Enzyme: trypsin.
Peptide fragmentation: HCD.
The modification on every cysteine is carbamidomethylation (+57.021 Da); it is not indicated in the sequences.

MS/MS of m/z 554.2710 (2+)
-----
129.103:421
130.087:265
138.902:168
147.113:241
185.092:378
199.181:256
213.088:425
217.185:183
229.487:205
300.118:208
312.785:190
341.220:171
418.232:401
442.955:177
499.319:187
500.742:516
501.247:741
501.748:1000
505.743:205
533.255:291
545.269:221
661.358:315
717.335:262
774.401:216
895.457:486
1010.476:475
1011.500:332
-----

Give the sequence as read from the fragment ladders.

The precursor ion (m/z 554.2710, charge 2+) has a neutral mass of 1106.527 Da.

Series: y; read from: C-terminus; start: water plus a proton (19.018):
y1 147.113: +128.095 = K
y(n) 418.232: +271.119 = a gap (could be D + R, in either order)
y(n) 533.255: +115.023 = D
y(n) 661.358: +128.103 = K
y(n) 895.457: +234.099 = a gap (could be A + Y, or F + S, or H + P, in either order)
y(n) 1010.476: +115.019 = D
Difference between MH+ and the last y ion: 97.06 = P

The b ions, taken from the N-terminus, build up from a proton (1.007):
b2 213.088: +212.081 = a gap (could be D + P, in either order)
b3 300.118: +87.030 = S

The complement of y 661.358 lies 147.07 from b 300.118: F

What the steps support is PDSFKD<271.119>K; they leave the rest open.

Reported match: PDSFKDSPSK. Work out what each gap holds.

271.119 Da is SPS, whose residues add up to 271.117.
Peptide mass: 1106.524 Da (calculated).

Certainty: very high
Fragment annotation: 129.103 [y1-H2O+], 130.087 [y1-NH3+], 147.113 [y1+], 185.092 [a2+], 213.088 [b2+], 300.118 [b3+], 418.232 [y4+], 505.743 [y9++], 533.255 [y5+], 545.269 [precursor-H2O++], 661.358 [y6+], 895.457 [y8+], 1010.476 [y9+]